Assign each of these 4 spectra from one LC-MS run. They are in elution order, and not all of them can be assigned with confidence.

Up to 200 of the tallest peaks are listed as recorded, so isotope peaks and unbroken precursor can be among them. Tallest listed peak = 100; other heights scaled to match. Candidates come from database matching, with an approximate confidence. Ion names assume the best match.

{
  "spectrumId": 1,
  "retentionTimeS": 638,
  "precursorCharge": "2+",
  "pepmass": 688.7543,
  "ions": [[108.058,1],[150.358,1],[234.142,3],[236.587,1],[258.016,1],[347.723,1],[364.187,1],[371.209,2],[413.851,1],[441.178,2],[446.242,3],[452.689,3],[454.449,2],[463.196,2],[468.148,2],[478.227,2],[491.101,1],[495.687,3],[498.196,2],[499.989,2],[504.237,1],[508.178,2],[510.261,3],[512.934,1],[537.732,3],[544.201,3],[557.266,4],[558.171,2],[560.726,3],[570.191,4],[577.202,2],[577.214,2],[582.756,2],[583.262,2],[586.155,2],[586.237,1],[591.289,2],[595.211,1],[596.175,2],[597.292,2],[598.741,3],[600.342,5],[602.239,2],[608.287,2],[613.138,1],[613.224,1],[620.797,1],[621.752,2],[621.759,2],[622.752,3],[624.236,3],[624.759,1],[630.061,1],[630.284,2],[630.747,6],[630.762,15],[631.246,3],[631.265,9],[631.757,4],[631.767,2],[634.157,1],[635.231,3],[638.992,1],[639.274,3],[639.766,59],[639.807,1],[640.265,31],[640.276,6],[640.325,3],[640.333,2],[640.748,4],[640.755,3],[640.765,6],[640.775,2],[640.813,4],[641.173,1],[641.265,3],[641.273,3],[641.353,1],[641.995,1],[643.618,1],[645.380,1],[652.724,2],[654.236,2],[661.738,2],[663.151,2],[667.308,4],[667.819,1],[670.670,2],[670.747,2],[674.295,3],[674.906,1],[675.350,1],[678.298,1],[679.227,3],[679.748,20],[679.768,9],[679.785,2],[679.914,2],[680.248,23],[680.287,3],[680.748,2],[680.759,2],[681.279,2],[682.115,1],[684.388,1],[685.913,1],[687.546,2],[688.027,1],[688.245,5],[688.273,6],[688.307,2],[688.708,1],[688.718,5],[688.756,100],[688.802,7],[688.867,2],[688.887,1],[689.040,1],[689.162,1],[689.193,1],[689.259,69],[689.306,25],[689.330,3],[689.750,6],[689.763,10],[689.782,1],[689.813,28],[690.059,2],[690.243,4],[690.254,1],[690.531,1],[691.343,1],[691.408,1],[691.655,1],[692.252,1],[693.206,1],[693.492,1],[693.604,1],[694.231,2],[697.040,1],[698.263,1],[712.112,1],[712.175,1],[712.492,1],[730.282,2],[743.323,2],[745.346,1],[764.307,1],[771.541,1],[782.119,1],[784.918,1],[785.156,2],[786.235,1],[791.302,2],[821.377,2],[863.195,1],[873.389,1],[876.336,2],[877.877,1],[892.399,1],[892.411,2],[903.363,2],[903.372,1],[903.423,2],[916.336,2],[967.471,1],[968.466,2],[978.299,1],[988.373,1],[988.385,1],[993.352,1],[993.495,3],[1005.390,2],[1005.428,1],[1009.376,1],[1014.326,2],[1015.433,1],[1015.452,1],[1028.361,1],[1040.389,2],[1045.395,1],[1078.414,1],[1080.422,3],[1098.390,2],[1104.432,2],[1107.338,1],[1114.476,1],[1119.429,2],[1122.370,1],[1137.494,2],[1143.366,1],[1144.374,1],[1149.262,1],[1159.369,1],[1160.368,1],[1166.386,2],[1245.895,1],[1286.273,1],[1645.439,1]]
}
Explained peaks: y2 +SK (234.14); y4 +FE (510.26); y5 +S (597.29); y8 +HS[Phospho]S (988.39); y11++ +GSD (624.24); b9 (1014.33); b10 +E (1143.37); y9-H3PO4 (1005.43); b5-H2O (508.18); b6-H3PO4 (595.21); b9-H3PO4 (916.34); b10-H3PO4 (1045.40); prec-H3PO4++ (639.77); prec-H2O++ (679.75); prec-NH3++ (680.25); prec++ (688.76); prec-H3PO4++ 13C (640.27); prec-NH3++ 13C (680.75); b10 13C (1144.37)
Proposed peptide: EGSDHS[Phospho]SSFESK - 55%; EGSDHSS[Phospho]SFESK - 25%; EGS[Phospho]DHSSSFESK - 10%
Positional isomers that this scan does not fully resolve.
Measured neutral mass: 1375.494 Da

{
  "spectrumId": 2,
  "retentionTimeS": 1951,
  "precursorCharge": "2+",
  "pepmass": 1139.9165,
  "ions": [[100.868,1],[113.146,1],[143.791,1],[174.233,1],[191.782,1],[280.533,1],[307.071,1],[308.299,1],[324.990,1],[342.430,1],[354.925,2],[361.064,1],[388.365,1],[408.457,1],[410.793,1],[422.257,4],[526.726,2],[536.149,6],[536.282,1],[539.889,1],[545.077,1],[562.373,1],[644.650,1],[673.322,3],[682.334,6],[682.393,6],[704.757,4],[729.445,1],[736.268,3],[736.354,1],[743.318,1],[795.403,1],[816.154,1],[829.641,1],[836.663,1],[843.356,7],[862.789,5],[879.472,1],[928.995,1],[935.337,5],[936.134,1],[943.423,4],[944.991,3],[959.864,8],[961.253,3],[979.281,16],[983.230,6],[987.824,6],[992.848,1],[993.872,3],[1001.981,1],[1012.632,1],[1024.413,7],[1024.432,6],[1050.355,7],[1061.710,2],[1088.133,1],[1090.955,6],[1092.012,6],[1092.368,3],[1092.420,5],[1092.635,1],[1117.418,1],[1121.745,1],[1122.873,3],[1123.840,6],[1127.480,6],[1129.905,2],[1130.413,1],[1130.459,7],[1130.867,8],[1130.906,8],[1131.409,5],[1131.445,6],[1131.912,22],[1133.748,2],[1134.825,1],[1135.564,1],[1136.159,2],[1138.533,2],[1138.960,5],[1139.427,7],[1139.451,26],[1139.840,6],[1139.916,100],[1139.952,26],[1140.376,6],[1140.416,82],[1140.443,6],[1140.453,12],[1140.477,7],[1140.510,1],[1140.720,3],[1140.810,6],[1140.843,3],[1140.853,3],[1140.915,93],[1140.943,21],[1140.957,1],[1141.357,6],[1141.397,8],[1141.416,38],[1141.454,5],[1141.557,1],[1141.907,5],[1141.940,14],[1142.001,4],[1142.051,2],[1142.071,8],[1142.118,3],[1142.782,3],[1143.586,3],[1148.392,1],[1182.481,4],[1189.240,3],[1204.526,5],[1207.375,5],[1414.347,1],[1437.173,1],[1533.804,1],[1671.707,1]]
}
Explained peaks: y5 (682.33); y7 +TC[Carbamidomethyl] (943.42); y14++ (959.86); b7 (979.28); b8 +L (1092.37); b9 +D (1207.38); b7-H2O (961.25); prec-H3PO4++ (1090.96); prec-H2O++ (1130.91); prec-H2O++ 13C (1131.41)
Proposed peptide: C[Carbamidomethyl]AEC[Carbamidomethyl]SQY[Phospho]LDETC[Carbamidomethyl]TC[Carbamidomethyl]FVR - 90%
Intensity explained: 8% | Measured neutral mass: 2277.818 Da

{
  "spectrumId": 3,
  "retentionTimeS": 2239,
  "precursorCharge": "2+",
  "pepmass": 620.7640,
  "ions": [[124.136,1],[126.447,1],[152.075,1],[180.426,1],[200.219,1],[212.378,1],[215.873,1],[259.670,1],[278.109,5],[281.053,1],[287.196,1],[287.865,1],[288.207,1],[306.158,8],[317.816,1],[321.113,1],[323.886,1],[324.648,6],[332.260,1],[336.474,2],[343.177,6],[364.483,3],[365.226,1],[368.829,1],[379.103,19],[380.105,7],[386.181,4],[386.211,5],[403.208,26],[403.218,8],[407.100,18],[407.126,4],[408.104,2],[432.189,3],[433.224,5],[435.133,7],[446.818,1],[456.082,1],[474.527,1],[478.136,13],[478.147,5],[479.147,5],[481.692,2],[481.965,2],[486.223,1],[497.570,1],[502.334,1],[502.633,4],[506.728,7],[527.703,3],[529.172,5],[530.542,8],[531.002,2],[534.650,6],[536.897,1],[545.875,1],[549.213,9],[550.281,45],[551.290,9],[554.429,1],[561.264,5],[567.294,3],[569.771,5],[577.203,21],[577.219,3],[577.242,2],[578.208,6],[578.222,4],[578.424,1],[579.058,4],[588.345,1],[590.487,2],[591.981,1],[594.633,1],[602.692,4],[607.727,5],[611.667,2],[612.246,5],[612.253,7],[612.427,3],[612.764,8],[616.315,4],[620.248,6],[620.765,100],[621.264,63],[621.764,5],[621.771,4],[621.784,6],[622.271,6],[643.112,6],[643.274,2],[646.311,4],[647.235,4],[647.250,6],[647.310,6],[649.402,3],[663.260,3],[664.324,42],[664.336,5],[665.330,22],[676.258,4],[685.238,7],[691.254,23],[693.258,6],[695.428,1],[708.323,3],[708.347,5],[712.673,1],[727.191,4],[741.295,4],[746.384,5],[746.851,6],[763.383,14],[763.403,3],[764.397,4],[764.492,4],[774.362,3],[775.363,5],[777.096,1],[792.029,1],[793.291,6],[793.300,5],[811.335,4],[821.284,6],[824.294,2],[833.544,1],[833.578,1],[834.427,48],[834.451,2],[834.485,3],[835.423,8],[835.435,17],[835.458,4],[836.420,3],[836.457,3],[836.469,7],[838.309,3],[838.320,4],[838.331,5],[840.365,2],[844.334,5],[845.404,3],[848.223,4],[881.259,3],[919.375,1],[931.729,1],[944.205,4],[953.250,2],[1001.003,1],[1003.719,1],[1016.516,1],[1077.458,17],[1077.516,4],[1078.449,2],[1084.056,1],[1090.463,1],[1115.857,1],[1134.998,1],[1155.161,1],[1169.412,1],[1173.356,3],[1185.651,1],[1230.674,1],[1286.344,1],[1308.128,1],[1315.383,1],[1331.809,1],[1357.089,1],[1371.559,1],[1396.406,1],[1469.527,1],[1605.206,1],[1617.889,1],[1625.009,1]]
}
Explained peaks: y2 +MR (306.16); y3 +P (403.21); y4 +F (550.28); y5 +N (664.32); y6 +V (763.38); y7 +A (834.43); y8 +Y[Phospho] (1077.46); b2 +YY[Phospho] (407.10); b3 +A (478.14); b4 +V (577.20); b5 +N (691.25); b6 +F (838.32); y3-NH3 (386.18); b6-NH3 (821.28); a2 (379.10); a4 (549.21); prec-NH3++ (612.25); prec++ (620.77); a2 13C (380.11); b2 13C (408.10); b4 13C (578.21); prec++ 13C (621.26); prec++ 13C2 (621.76); prec++ 13C2 (621.77); prec++ 13C3 (622.27); y5 13C (665.33)
Proposed peptide: YY[Phospho]AVNFPMR - 50%; Y[Phospho]YAVNFPMR - 45%
Positional isomers that this scan does not fully resolve.
Measured neutral mass: 1239.513 Da

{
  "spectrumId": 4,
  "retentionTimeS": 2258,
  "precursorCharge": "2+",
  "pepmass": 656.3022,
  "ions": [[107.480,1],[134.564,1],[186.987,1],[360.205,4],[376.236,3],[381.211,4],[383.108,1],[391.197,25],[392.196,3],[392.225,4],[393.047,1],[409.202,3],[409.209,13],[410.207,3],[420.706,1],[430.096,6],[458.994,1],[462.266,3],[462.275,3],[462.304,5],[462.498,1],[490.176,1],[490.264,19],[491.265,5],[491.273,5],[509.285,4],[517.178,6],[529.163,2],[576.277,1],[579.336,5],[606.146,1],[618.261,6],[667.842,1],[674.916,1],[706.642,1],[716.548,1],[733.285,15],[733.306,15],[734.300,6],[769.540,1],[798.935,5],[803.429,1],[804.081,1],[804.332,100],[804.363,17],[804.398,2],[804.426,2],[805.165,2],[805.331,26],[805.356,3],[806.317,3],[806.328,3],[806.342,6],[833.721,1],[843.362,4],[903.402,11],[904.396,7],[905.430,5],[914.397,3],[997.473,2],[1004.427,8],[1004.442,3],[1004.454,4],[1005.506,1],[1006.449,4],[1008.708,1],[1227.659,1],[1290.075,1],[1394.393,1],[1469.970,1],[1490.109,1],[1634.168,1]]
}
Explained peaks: y4 (618.26); y5 +D (733.29); y6 +A (804.33); y7 +V (903.40); y8 +T (1004.44); b4 (409.21); b4-H2O (391.20); b5-H2O (490.26); a4 (381.21); b5-H2O 13C (491.27)
Proposed peptide: [Gln->pyro-Glu]-QPVTVADY[Phospho]ISR - 99%
Intensity explained: 49% | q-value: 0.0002 | Measured neutral mass: 1310.590 Da

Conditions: Species of origin: Homo sapiens. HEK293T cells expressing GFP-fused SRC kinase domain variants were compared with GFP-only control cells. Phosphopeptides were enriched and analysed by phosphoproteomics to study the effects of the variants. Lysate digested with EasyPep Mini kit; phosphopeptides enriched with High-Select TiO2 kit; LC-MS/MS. Conditions of this sample: strain: HEK293T; material: cell lysate; extract: TiO2 phosphopeptide enrichment. The proteins were cleaved with trypsin.